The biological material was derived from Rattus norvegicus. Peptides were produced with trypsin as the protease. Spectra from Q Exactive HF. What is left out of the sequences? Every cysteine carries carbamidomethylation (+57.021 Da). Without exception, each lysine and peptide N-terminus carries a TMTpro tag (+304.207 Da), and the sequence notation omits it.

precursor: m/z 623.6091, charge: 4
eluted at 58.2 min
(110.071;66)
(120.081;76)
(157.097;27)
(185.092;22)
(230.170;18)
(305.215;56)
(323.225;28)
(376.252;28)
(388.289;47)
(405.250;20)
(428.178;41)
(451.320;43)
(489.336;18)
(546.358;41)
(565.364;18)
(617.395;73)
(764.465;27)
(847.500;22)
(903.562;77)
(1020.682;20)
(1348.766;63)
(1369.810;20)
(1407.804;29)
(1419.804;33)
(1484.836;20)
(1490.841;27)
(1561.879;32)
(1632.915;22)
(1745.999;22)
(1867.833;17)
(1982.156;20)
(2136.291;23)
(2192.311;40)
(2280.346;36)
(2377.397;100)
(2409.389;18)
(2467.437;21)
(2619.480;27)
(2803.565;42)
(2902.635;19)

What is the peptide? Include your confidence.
{"AIGAFTAADSFDHKK": "99%"}

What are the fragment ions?
* 110.071 = imm. H
* 120.081 = imm. F
* 305.215 = intact tag
* 376.252 = b1
* 451.320 = y1
* 489.336 = b2
* 546.358 = b3
* 617.395 = b4
* 764.465 = b5
* 847.500 = b6-18
* 1020.682 = y3
* 1369.810 = y6
* 1484.836 = y7